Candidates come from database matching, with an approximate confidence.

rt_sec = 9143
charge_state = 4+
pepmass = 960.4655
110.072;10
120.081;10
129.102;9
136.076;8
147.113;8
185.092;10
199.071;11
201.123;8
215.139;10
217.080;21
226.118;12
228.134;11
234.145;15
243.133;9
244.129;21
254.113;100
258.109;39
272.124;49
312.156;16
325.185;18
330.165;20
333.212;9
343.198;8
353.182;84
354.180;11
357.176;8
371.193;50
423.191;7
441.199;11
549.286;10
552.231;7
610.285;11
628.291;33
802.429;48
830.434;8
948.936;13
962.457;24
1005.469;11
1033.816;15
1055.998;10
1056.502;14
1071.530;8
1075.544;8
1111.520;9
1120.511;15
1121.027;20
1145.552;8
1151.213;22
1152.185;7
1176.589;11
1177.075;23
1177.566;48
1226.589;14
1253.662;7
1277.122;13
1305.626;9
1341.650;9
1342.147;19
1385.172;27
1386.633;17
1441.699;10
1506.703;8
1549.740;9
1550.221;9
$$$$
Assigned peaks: 110.072 [imm H], 129.102 [y1-H2O], 147.113 [y1], 185.092 [b2], 199.071 [int. SE-H2O], 201.123 [int. LS], 215.139 [int. TL], 217.080 [int. SE], 228.134 [int. VQ], 234.145 [y2], 243.133 [int. EL], 244.129 [a3], 254.113 [b3-H2O], 258.109 [int. QE], 272.124 [b3], 312.156 [int. ELS-H2O], 330.165 [int. ELS], 333.212 [y3], 343.198 [a4], 353.182 [b4-H2O], 357.176 [int. VQE], 371.193 [b4], 549.286 [y5], 610.285 [b6-H2O], 628.291 [b6], 802.429 [y8], 948.936 [y17++], 962.457 [y9], 1005.469 [y18++], 1055.998 [y19++], 1056.502 [y19++ isotope], 1075.544 [y10], 1111.520 [y20-H2O++], 1120.511 [y20++], 1176.589 [y11], 1177.075 [y21++], 1226.589 [y22++], 1277.122 [y23++], 1305.626 [y12], 1341.650 [y24++], 1342.147 [y24++ isotope], 1385.172 [y25++], 1441.699 [y26++], 1549.740 [y28++]
Leading candidate: (+27.99)-VGSVQELSELSETVLETLHDAMHETLC(+57.02)PGVTDVSK
Est. probability: 90%
Error: +1.1 ppm | Matched intensity: 77% | Protein: Collagen alpha-3(VI) chain (Col6a3, E9PWQ3) | Residues: 1796-1830 | Protein's organism: Mus musculus | Order not fixed by the main ion series: V1-G2, Q5-E6, S8-E9, H19-H23, P28-V30, T31-D32

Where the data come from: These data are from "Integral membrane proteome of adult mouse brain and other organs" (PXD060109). Sampled organism(s): Mus musculus. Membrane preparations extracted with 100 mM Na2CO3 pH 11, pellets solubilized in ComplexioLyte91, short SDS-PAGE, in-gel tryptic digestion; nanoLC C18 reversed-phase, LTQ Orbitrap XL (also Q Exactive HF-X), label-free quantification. Conditions of this sample: genotype: wild type; material: skeletal muscle; extract: integral membrane fraction (carbonate-extracted); time: adult. Proteins were subjected to digestion with trypsin.